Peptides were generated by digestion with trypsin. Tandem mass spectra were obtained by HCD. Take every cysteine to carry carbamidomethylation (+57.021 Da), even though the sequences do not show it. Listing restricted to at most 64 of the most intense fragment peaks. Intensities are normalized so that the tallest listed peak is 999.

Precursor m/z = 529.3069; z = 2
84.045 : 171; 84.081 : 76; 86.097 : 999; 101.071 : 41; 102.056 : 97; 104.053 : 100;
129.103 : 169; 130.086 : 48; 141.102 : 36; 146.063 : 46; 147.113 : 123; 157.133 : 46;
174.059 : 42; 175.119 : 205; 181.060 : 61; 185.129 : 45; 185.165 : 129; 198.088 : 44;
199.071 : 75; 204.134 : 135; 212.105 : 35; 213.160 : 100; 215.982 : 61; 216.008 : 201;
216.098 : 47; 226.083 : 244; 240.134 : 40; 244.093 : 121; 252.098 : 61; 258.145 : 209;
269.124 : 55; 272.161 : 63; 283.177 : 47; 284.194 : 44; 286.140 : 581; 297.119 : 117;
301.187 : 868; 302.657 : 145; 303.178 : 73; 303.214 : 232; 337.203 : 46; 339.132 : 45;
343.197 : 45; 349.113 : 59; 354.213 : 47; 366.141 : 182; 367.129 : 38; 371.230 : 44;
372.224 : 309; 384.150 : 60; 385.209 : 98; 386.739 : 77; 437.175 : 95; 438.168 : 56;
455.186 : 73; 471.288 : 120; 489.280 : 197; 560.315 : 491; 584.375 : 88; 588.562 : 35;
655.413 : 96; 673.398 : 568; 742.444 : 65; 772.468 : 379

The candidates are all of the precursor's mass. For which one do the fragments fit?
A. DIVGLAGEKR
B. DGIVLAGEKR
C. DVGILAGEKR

Candidate B, DGIVLAGEKR. The b and y ion matches total 7 for A, 10 for B and 7 for C.

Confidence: 0.90
Peak annotations: {"y1": 175.119, "y2": 303.214, "y4": 489.280, "y5": 560.315, "y6": 673.398, "y6++": 337.203, "y7": 772.468, "y7++": 386.739, "b3": 286.140, "b4": 385.209, "a3": 258.145, "int. LA-CO": 157.133, "int. LA": 185.129, "int. IV-CO": 185.165, "int. IV": 213.160, "E-H2O immonium": 84.045, "K-NH3 immonium": 84.081, "L/I immonium": 86.097, "E immonium": 102.056}
Likely co-fragmented peptide: ENASAIVAPGK/2 at m/z 528.79, with y1 147.113, y2 204.134, b2 244.093, y3 301.187, y4 372.224, y6 584.375, y7 655.413, y8 742.444